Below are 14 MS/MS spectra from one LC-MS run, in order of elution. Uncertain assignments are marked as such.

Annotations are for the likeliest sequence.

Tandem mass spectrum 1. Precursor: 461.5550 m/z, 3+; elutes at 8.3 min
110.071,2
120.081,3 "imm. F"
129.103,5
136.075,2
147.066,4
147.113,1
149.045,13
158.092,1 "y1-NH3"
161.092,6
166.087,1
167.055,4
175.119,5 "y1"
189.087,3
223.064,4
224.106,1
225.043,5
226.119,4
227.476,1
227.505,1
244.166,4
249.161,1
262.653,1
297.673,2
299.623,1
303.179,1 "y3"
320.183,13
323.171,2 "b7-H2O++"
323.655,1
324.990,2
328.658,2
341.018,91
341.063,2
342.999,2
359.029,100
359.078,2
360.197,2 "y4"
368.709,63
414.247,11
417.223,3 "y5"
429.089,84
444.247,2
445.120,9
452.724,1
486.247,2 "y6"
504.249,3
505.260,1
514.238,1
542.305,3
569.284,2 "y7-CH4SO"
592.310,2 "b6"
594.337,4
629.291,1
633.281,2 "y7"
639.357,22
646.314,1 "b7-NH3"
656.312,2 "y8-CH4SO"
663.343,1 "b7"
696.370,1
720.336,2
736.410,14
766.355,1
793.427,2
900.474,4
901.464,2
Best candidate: KAAFSSASM(+15.99)S(-18.01)GGAGR
How sure: 25%
Lower-ranked matches: KAAFSSAS(-18.01)M(+15.99)SGGAGR [15%]

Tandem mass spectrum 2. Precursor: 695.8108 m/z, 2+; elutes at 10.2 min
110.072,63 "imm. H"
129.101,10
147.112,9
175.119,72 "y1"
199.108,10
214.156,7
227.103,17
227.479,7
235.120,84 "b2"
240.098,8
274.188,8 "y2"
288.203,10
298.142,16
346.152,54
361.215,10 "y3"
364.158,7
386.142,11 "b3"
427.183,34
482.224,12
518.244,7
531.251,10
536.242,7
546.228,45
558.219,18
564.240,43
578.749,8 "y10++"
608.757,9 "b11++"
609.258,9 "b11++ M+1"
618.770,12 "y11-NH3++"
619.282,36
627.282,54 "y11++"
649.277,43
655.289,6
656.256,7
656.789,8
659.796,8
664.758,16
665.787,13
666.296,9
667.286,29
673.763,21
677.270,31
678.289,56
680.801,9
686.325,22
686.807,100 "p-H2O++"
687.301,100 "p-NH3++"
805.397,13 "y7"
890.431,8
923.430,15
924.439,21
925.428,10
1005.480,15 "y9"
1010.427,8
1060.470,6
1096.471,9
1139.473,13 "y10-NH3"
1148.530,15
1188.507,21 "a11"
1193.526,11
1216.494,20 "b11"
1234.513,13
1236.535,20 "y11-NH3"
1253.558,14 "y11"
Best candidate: HPEAEMAQNSVR with a sodium ion in place of a proton (+21.982 Da) (unlocalised)
How sure: 90%

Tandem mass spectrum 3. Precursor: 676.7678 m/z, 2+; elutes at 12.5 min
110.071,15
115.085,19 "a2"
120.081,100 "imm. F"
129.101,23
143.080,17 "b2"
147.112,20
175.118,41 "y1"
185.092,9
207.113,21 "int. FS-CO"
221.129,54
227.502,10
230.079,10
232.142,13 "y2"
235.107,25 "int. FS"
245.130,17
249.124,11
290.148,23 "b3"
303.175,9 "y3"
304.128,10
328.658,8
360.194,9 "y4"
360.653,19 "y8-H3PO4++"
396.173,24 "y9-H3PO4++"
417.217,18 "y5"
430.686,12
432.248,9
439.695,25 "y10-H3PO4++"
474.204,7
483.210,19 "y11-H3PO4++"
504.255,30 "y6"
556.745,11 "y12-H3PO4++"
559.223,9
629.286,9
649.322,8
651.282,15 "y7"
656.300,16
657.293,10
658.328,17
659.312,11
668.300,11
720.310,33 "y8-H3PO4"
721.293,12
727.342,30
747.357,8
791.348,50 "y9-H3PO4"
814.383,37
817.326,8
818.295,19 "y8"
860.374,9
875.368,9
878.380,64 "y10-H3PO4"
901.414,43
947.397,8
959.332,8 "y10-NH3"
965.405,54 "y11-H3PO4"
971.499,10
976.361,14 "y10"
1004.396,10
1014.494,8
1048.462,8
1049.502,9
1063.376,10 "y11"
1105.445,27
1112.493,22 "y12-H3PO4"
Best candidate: AAFSSAS(+79.97)M(+15.99)SGGAGR
How sure: 99%
Chemical formula: C50H82N17O23PS
Calculated mass: 1351.5228 Da
Matched intensity: 57%
Backbone bonds with an ion: 11 of 13
Order not shown by the fragments: S5-A6

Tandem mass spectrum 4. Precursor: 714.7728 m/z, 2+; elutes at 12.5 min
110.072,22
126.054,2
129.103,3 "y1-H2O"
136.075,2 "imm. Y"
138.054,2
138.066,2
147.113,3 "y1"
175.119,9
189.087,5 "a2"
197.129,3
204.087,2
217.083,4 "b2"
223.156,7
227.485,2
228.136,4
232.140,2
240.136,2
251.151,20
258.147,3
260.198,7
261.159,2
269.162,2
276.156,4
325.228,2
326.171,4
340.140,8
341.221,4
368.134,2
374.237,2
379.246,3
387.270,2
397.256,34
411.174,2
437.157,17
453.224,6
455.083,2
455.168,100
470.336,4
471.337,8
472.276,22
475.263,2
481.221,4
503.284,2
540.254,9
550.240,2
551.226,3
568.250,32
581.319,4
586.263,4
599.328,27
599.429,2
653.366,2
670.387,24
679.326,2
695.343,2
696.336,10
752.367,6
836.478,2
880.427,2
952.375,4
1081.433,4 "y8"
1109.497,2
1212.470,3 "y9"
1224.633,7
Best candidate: SEMEC(+57.02)QN(-17.03)QEYK
How sure: 15%
Lower-ranked matches: SEMEC(+57.02)QNQ(-17.03)EYK [10%]; SEMEC(+57.02)Q(-17.03)NQEYK [10%]

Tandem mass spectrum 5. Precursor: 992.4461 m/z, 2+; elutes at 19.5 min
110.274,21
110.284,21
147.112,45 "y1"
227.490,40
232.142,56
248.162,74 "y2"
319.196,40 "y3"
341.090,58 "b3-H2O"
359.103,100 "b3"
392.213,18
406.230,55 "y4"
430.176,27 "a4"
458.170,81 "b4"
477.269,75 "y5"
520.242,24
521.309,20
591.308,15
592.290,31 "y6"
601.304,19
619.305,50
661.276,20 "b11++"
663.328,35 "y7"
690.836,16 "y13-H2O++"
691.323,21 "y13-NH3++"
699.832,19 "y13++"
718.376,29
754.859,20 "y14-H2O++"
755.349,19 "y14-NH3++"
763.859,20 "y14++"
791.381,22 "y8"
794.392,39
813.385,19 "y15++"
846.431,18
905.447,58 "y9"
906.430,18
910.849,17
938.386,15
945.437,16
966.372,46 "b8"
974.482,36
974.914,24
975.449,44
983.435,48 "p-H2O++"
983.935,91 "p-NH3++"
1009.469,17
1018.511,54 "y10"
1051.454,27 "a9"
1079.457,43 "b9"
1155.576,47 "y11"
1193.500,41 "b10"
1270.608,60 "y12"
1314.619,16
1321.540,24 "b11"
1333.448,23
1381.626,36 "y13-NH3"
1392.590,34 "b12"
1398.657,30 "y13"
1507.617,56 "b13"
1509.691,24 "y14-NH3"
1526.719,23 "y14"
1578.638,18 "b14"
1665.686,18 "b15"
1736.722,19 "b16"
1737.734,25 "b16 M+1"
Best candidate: C(+39.99)SQVQQDHLNQADASATK
How sure: 70%

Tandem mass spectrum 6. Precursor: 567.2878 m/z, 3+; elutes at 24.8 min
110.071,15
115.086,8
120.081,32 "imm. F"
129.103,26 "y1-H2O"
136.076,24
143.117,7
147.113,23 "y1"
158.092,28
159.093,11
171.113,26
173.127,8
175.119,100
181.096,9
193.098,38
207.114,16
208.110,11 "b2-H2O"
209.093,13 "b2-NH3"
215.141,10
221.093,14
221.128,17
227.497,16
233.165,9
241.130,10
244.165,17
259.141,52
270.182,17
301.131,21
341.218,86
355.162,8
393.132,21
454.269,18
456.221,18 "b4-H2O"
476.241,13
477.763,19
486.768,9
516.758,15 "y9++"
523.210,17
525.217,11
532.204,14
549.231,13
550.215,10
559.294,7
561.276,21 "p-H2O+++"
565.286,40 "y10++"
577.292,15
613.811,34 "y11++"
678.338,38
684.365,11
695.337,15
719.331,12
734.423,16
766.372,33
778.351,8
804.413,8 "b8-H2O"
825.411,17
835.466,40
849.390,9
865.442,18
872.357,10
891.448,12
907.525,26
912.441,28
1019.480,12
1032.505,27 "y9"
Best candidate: QPFTPPPGPEQQQVK with a sodium ion in place of a proton (+21.982 Da) (unlocalised)
How sure: 40%

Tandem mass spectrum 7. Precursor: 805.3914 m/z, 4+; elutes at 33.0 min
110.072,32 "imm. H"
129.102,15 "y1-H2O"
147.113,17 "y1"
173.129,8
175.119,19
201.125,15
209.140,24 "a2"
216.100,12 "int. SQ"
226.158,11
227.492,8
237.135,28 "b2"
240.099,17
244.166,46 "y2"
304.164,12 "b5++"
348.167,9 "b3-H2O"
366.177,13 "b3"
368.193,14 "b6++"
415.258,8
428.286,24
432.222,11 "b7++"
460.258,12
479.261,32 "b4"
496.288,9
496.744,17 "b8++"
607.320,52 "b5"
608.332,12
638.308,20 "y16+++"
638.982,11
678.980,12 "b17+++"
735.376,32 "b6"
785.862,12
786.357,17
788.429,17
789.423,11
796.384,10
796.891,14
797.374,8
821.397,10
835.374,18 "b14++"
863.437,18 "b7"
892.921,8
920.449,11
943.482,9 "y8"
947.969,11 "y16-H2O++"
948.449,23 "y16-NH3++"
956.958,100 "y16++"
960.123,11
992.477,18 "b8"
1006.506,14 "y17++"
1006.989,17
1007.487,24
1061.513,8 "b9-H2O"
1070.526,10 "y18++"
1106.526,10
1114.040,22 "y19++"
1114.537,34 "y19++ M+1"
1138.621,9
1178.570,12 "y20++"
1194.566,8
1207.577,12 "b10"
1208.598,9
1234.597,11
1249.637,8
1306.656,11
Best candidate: HVELQQQESQVPEVHVELQQQESQVPK + a potassium ion in place of a proton (+37.956 Da) (site open)
How sure: 90%

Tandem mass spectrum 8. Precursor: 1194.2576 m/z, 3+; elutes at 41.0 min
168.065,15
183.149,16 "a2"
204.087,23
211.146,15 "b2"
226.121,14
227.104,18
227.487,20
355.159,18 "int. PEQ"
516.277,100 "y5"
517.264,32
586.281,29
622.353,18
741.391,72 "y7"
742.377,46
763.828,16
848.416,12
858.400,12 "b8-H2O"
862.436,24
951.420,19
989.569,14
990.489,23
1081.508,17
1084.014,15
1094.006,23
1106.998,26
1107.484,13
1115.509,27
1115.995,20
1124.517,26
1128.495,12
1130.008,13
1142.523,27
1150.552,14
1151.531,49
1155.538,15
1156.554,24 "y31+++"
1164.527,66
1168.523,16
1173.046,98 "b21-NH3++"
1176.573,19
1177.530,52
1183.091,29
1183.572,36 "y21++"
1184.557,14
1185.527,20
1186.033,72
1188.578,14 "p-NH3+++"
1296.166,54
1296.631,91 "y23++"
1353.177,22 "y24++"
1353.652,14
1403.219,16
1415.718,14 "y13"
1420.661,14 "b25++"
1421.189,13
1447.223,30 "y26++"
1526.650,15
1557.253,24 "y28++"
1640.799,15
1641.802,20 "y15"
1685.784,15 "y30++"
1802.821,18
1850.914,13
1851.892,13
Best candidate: IPEQGYSTLPEPC(+57.02)PVRDPEPVYTN(+0.98)VPQPGNTK
How sure: 30%
Lower-ranked matches: IPEQGYSTLPEPC(+57.02)PVRDPEPVYTNVPQ(+0.98)PGNTK [5%]

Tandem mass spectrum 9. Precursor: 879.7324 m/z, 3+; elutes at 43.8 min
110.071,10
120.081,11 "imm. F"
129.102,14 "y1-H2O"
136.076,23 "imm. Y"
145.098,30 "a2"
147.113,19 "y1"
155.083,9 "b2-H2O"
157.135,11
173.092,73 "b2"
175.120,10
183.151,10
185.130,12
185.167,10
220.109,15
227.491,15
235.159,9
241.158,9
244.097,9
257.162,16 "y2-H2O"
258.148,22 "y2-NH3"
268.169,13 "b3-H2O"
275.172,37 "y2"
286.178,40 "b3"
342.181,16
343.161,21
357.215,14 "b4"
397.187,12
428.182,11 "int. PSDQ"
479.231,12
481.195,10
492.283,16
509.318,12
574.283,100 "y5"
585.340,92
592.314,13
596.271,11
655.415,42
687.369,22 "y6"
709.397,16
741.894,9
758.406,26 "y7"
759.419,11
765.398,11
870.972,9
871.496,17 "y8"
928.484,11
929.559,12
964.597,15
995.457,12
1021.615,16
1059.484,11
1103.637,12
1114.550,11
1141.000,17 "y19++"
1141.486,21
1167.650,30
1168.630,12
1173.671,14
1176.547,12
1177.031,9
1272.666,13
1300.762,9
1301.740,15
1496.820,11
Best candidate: TALAYEC(+57.02)FQDQDNSTLALPSDQK, carrying a sodium ion in place of a proton (+21.982 Da) at an undetermined site
How sure: 40%

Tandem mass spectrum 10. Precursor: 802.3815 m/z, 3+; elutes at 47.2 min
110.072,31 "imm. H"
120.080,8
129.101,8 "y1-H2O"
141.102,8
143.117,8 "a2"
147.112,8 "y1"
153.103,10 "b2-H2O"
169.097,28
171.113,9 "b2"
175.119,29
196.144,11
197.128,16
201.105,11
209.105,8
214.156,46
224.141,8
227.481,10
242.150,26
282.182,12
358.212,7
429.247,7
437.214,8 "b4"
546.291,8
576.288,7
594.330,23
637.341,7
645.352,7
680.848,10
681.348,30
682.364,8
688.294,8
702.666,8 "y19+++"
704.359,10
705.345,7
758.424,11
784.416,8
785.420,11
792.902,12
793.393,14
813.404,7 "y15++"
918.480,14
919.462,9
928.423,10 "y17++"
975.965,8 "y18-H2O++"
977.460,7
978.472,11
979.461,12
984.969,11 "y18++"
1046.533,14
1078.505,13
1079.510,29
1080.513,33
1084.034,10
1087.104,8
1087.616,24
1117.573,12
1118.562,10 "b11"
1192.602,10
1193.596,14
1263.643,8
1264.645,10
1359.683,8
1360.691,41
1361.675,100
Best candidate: AVEHLDDLPGALSELSDLHAHK, carrying a calcium ion in place of two protons (+37.947 Da) at an undetermined site
How sure: 40%

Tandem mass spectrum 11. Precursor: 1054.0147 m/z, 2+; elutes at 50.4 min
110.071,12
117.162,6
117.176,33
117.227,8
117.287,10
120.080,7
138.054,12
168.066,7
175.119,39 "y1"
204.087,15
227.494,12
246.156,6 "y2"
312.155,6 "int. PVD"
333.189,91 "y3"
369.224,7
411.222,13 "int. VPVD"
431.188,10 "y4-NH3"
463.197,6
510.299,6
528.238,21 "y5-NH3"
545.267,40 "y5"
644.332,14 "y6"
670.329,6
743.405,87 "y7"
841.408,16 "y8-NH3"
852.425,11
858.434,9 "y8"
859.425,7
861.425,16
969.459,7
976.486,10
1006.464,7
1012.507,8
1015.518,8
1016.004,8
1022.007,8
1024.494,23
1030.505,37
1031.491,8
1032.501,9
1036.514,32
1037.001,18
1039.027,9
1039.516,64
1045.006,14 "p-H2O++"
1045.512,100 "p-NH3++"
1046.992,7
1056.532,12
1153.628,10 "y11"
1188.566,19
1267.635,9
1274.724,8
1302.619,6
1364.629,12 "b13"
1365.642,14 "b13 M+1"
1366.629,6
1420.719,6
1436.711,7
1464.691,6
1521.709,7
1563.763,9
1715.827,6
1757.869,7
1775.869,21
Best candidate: VASESISLEVPVDVVPDSAR plus a calcium ion in place of two protons (+37.947 Da), site not determined
How sure: 40%

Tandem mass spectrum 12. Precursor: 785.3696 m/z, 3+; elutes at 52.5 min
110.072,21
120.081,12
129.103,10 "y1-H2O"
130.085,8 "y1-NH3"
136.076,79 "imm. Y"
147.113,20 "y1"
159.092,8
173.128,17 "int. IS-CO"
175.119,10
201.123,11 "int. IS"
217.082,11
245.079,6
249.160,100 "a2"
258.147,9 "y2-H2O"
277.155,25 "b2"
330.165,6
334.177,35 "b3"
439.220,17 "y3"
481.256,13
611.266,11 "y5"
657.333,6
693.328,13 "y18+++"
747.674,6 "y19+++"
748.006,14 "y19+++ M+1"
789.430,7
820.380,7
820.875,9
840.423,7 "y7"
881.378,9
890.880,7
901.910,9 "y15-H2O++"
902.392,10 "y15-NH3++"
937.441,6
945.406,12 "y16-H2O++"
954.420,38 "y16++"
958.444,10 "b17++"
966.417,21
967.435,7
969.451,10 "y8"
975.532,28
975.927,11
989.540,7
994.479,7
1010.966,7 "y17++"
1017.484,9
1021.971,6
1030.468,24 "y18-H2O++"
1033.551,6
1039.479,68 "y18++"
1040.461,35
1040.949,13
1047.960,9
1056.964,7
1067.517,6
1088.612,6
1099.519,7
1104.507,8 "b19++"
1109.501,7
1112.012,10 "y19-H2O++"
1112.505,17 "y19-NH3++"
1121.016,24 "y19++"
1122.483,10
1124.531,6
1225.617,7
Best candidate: LYGISLC(+57.02)QAILDETKGDYEK plus a potassium ion in place of a proton (+37.956 Da), site not determined
How sure: 40%

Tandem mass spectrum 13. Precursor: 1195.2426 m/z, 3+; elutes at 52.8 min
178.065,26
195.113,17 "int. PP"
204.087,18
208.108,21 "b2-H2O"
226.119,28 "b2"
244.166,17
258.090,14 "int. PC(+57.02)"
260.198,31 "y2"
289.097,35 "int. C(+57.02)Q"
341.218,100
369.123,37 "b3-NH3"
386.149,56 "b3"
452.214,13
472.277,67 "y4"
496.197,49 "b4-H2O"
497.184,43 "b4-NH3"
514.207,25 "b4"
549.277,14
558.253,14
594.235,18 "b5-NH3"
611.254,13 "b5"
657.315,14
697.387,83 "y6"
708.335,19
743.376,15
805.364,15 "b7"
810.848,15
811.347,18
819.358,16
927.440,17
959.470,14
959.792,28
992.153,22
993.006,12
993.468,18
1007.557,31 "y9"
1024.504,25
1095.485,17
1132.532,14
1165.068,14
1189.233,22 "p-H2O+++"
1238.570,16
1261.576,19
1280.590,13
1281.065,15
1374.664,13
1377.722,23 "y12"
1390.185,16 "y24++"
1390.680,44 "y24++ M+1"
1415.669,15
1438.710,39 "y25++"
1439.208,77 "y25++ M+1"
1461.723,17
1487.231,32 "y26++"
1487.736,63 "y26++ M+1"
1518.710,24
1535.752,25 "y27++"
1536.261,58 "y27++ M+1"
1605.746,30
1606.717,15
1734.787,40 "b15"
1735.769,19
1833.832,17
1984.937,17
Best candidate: QPC(+57.02)QPPPPPQEPFVPITEEPC(+57.02)LPNVPQPDIK with a potassium ion in place of a proton (+37.956 Da); the site is not settled
How sure: 40%

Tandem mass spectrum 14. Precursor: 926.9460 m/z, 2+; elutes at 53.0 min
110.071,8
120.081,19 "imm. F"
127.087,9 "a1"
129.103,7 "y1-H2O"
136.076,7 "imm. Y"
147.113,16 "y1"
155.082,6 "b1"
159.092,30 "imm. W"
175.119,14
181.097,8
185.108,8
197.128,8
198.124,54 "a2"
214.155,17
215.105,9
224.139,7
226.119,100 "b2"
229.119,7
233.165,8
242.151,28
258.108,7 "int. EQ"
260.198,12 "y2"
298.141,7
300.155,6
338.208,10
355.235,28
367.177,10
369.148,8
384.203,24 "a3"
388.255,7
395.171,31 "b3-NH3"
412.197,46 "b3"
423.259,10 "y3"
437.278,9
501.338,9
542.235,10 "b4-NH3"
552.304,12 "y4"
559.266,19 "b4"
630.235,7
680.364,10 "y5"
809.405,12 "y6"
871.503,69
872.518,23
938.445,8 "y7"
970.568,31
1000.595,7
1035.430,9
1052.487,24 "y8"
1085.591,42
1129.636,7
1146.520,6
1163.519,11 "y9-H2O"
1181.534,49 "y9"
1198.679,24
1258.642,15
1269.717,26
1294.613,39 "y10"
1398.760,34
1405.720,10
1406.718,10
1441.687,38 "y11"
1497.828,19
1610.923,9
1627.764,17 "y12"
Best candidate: (+26.02)-QAWFIENEEQEYIK
How sure: 90%
Calculated mass: 1851.8679 Da
Matched intensity: 53%
Backbone bonds with an ion: 13 of 13
Order not shown by the fragments: none

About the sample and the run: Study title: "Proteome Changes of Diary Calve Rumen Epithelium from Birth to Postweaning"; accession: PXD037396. The sample comes from Bos taurus. Sample conditions: strain: Holstein; material: rumen epithelium. The peptides come from proteins digested with trypsin. The peptide ions were fragmented by HCD; the mass spectrometer was Q Exactive HF.